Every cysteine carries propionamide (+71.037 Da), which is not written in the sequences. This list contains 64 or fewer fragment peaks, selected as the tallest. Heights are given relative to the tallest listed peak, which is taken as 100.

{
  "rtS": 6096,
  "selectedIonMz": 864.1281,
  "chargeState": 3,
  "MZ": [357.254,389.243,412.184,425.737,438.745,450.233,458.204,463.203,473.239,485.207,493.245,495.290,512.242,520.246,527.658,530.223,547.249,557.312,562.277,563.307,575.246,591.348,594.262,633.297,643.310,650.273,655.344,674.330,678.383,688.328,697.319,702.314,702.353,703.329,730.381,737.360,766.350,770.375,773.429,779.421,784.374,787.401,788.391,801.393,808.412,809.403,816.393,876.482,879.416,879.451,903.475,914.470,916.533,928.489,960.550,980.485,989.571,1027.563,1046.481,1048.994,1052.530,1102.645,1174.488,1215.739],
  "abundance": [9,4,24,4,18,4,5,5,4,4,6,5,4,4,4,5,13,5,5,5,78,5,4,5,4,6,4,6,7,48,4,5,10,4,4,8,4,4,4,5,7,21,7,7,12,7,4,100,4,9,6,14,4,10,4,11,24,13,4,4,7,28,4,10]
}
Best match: [Glu->pyro-Glu]-ESVNYLVSQQNMLLIPTSFSPLK
How sure: 75%
Alternatives: other, probability 25%
Neutral mass: 2589.362 Da
Annotation: 357.254 (y3); 412.184 (b4); 438.745 (y8²⁺); 495.290 (y9²⁺); 547.249 (a5); 575.246 (b5); 591.348 (y5); 678.383 (y6); 688.328 (b6); 770.375 (b7-NH3); 779.421 (y7); 787.401 (b7); 876.482 (y8); 989.571 (y9); 1102.645 (y10); 1215.739 (y11)

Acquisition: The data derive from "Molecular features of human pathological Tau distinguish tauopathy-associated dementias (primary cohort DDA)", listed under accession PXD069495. Material from Homo sapiens was analysed. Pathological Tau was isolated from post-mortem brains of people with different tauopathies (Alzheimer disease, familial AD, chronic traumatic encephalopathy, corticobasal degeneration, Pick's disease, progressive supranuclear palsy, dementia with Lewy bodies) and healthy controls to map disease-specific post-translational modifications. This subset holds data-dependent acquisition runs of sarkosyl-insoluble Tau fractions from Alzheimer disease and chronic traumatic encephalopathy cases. Recorded for this sample: material: cerebral cortex; clinical group: Alzheimer disease; extract: sarkosyl-insoluble fraction. Proteins were subjected to digestion with trypsin. Run on timsTOF Pro.